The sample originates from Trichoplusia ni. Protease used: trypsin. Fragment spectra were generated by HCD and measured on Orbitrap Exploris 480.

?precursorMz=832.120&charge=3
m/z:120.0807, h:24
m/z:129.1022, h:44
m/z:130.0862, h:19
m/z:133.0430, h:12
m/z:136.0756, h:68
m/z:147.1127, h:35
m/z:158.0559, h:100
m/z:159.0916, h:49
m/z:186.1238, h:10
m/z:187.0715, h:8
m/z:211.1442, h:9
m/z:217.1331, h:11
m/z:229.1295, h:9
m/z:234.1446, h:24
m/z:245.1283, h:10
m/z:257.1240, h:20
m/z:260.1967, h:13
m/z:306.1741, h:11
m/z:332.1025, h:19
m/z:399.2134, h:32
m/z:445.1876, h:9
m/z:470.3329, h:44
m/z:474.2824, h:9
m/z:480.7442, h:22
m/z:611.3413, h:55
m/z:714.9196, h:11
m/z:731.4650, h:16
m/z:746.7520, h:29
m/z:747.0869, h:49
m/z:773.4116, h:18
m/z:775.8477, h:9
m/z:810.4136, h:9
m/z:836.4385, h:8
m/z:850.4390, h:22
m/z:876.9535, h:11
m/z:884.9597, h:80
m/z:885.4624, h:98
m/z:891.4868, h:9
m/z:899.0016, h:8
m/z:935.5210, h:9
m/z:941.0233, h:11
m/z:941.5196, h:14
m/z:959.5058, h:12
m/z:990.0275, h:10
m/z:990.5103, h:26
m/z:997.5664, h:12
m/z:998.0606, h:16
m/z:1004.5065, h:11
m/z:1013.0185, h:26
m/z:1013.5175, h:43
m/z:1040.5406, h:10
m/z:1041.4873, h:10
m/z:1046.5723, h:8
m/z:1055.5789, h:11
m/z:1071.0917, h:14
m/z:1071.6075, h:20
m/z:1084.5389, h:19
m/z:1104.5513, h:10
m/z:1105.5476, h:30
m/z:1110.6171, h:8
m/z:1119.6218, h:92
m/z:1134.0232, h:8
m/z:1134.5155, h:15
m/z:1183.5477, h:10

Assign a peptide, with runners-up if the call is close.
(carb)-NVPFLVTHDGRTIRYPDPLIK 85%

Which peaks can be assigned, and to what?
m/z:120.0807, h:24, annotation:immonium F
m/z:129.1022, h:44, annotation:y1-H2O
m/z:130.0862, h:19, annotation:y1-NH3
m/z:133.0430, h:12, annotation:unassigned
m/z:136.0756, h:68, annotation:immonium Y
m/z:147.1127, h:35, annotation:y1
m/z:158.0559, h:100, annotation:b1
m/z:159.0916, h:49, annotation:unassigned
m/z:186.1238, h:10, annotation:unassigned
m/z:187.0715, h:8, annotation:unassigned
m/z:211.1442, h:9, annotation:unassigned
m/z:217.1331, h:11, annotation:unassigned
m/z:229.1295, h:9, annotation:a2
m/z:234.1446, h:24, annotation:unassigned
m/z:245.1283, h:10, annotation:unassigned
m/z:257.1240, h:20, annotation:b2
m/z:260.1967, h:13, annotation:y2
m/z:306.1741, h:11, annotation:unassigned
m/z:332.1025, h:19, annotation:unassigned
m/z:399.2134, h:32, annotation:unassigned
m/z:445.1876, h:9, annotation:unassigned
m/z:470.3329, h:44, annotation:y4
m/z:474.2824, h:9, annotation:unassigned
m/z:480.7442, h:22, annotation:unassigned
m/z:611.3413, h:55, annotation:unassigned
m/z:714.9196, h:11, annotation:y12^2+
m/z:731.4650, h:16, annotation:unassigned
m/z:746.7520, h:29, annotation:y19^3+
m/z:747.0869, h:49, annotation:y19^3+ isotope
m/z:773.4116, h:18, annotation:unassigned
m/z:775.8477, h:9, annotation:unassigned
m/z:810.4136, h:9, annotation:unassigned
m/z:836.4385, h:8, annotation:unassigned
m/z:850.4390, h:22, annotation:unassigned
m/z:876.9535, h:11, annotation:unassigned
m/z:884.9597, h:80, annotation:unassigned
m/z:885.4624, h:98, annotation:unassigned
m/z:891.4868, h:9, annotation:y15^2+
m/z:899.0016, h:8, annotation:unassigned
m/z:935.5210, h:9, annotation:unassigned
m/z:941.0233, h:11, annotation:y16^2+
m/z:941.5196, h:14, annotation:y16^2+ isotope
m/z:959.5058, h:12, annotation:unassigned
m/z:990.0275, h:10, annotation:unassigned
m/z:990.5103, h:26, annotation:unassigned
m/z:997.5664, h:12, annotation:y17^2+
m/z:998.0606, h:16, annotation:y17^2+ isotope
m/z:1004.5065, h:11, annotation:b17-NH3^2+
m/z:1013.0185, h:26, annotation:b17^2+
m/z:1013.5175, h:43, annotation:b17^2+ isotope
m/z:1040.5406, h:10, annotation:unassigned
m/z:1041.4873, h:10, annotation:unassigned
m/z:1046.5723, h:8, annotation:unassigned
m/z:1055.5789, h:11, annotation:unassigned
m/z:1071.0917, h:14, annotation:y18^2+
m/z:1071.6075, h:20, annotation:unassigned
m/z:1084.5389, h:19, annotation:unassigned
m/z:1104.5513, h:10, annotation:unassigned
m/z:1105.5476, h:30, annotation:b10-H2O
m/z:1110.6171, h:8, annotation:y19-H2O^2+
m/z:1119.6218, h:92, annotation:y19^2+
m/z:1134.0232, h:8, annotation:unassigned
m/z:1134.5155, h:15, annotation:unassigned
m/z:1183.5477, h:10, annotation:unassigned